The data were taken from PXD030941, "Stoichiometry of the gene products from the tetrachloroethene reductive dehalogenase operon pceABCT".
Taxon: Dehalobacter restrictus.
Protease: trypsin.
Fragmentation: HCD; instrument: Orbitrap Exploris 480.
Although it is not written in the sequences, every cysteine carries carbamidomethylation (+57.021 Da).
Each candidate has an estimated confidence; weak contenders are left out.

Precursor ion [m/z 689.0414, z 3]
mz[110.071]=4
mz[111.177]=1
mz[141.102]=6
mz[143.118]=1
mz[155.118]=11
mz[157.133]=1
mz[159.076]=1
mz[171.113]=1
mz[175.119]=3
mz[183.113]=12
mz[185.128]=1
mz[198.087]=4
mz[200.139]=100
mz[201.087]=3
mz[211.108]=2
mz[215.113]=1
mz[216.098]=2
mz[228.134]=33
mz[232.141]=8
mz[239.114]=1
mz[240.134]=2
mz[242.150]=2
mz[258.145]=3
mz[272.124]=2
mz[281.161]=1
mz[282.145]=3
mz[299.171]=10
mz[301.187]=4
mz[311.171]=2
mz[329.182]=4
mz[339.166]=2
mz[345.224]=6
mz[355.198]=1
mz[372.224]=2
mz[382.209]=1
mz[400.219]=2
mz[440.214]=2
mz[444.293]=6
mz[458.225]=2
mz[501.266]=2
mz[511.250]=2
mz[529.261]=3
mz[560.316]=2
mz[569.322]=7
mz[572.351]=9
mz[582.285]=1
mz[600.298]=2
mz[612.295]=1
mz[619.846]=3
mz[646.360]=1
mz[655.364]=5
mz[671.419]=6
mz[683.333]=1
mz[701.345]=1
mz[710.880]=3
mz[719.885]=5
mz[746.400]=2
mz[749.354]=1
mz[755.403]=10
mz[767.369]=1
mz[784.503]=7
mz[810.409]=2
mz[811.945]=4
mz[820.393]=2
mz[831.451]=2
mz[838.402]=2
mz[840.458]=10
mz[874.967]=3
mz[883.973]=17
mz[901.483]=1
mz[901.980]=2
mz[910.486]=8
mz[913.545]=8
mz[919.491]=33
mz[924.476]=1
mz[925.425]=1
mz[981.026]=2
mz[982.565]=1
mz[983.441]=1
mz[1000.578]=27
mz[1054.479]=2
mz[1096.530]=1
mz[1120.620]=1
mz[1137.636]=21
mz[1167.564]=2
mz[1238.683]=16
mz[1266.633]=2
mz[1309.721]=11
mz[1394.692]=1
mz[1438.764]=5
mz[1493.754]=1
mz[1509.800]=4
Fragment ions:
ion	m/z
y(1) +R	175.119
y(2) +G	232.141
y(3) +I	345.224
y(4) +V	444.293
y(5) +Q	572.351
y(6) +V	671.419
y(7) +L	784.503
y(8) +E	913.545
y(9) +S	1000.578
y(10) +H	1137.636
y(10)(2+)	569.322
y(11) +T	1238.683
y(11)(2+)	619.846
y(12) +A	1309.721
y(12)(2+)	655.364
y(13) +E	1438.764
y(13)(2+)	719.885
y(14) +A	1509.800
y(14)(2+)	755.403
y(15)(2+) +L	811.945
y(16)(2+) +G	840.458
y(17)(2+) +S	883.973
y(18)(2+) +A	919.491
b(2) +NI	228.134
b(3) +A	299.171
b(14)	1394.692
b(15) +V	1493.754
y(2)-NH3	215.113
y(9)-H2O	982.565
y(10)-NH3	1120.620
y(10)-H2O(2+)	560.316
y(12)-H2O(2+)	646.360
y(13)-H2O(2+)	710.880
y(14)-H2O(2+)	746.400
y(16)-H2O(2+)	831.451
y(17)-H2O(2+)	874.967
y(18)-H2O(2+)	910.486
b(2)-NH3	211.108
b(3)-H2O	281.161
b(3)-NH3	282.145
a(2)	200.139
internal-GL-CO	143.118
internal-IA-CO	157.133
internal-AS	159.076
internal-GL	171.113
internal-IA	185.128
internal-ASG-H2O	198.087
internal-AE	201.087
internal-ASG	216.098
internal-TH	239.114
internal-SGL-H2O	240.134
internal-GLA	242.150
internal-SGL	258.145
internal-AEA	272.124
internal-IASG	329.182
immonium H	110.071
Ranking:
1. NIASGLAEATHSELVQVIGR [very high, 99%]
PTMs: none
Chemical formula: C88H149N27O30
From protein: Ribosome assembly RNA-binding protein YhbY (yhbY, A0A857DG69)
Location: 60-79
Protein's organism: Dehalobacter restrictus
Neutral mass: 2064.102 Da
Order not fixed by the main ion series: N1-I2